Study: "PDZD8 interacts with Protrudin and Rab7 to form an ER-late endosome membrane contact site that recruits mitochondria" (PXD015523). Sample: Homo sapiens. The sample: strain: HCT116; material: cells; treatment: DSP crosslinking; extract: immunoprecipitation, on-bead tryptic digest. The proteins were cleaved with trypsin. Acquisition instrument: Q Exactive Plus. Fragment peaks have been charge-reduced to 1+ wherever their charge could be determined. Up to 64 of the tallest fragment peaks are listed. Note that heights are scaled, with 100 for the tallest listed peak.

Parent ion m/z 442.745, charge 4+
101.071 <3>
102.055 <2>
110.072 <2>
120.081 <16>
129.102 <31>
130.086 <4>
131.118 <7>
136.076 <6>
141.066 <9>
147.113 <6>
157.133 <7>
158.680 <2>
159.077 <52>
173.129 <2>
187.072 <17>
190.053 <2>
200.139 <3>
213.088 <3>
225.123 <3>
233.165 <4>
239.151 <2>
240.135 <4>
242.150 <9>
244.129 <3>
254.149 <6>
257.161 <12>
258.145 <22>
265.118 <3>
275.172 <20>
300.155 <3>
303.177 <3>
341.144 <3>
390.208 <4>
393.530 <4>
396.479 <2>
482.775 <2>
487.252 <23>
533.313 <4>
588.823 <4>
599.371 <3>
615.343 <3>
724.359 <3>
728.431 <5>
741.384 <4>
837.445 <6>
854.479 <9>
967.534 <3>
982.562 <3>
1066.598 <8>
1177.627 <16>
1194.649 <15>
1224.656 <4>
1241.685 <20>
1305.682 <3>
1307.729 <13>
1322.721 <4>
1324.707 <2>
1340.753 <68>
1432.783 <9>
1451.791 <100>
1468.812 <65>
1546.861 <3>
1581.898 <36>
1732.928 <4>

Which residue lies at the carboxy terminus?
K = lysine.

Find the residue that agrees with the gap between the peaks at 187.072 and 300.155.
Here the gap is 113.083, a match for leucine or isoleucine (L/I) with its residue mass of 113.084.

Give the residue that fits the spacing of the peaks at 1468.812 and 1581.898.
That is a gap of 113.086, so it matches leucine or isoleucine (L/I) (residue mass 113.084).

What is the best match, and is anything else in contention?
DAIQVVREELKPDQK
Chance of being right: 0.99

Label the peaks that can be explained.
[(101.071, "imm Q"), (102.055, "imm E"), (129.102, "y1-H2O"), (130.086, "y1-NH3"), (147.113, "y1"), (159.077, "a2"), (187.072, "b2"), (213.088, "int(PD)"), (242.150, "int(IQ)"), (244.129, "y4²⁺"), (257.161, "y2-H2O"), (258.145, "y2-NH3"), (275.172, "y2"), (300.155, "b3"), (341.144, "int(PDQ)"), (487.252, "y4"), (615.343, "y5"), (728.431, "y6"), (1224.656, "y10-NH3"), (1241.685, "y10"), (1340.753, "y11"), (1451.791, "y12-NH3"), (1468.812, "y12"), (1581.898, "y13")]

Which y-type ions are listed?
y1, y2, y4, y5, y6, y10, y11, y12 and y13.

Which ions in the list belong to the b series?
b2 and b3.

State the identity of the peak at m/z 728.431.
The annotation at m/z 728.431 is y6, which stands for the last 6 residues (LKPDQK), charge 1+.

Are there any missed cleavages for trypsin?
1 skipped, after R7.